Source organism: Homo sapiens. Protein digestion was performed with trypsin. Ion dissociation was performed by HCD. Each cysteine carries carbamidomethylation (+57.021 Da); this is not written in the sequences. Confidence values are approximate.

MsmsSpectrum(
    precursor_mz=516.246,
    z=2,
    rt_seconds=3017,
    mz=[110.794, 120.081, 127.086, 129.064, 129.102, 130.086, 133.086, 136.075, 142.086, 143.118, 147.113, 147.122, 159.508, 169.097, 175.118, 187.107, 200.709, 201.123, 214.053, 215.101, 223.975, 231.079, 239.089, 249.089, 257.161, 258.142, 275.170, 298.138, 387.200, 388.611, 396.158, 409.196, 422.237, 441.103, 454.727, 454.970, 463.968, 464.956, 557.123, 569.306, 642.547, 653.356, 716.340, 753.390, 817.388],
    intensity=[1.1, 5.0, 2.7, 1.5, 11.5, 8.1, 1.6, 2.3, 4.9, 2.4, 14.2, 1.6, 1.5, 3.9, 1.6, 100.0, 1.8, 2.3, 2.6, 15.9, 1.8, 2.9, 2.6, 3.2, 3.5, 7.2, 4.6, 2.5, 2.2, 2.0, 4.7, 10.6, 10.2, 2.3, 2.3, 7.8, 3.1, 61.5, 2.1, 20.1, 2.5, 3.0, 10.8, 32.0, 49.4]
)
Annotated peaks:
mz,ion
147.113,y1 +K
275.170,y2 +Q
422.237,y3 +F
569.306,y4 +F
716.340,y5 +M[Oxidation]
817.388,y6 +T
409.196,y6^2
215.101,b2 +DV
129.102,y1-H2O
130.086,y1-NH3
257.161,y2-H2O
258.142,y2-NH3
753.390,y6-CH4SO
298.138,b3-H2O
187.107,a2
201.123,int. VT
231.079,int. TM[Oxidation]-H2O
249.089,int. TM[Oxidation]
396.158,int. TM[Oxidation]F
120.081,immonium F
Likeliest peptide: DVTM[Oxidation]FFQK, 99%
Modifications: oxidation on M4
Monoisotopic mass: 1030.4794 Da
Bonds covered: 6 of 7
Taxon: Homo sapiens
Observed mass: 1030.477 Da
Order taken from the database: D1-V2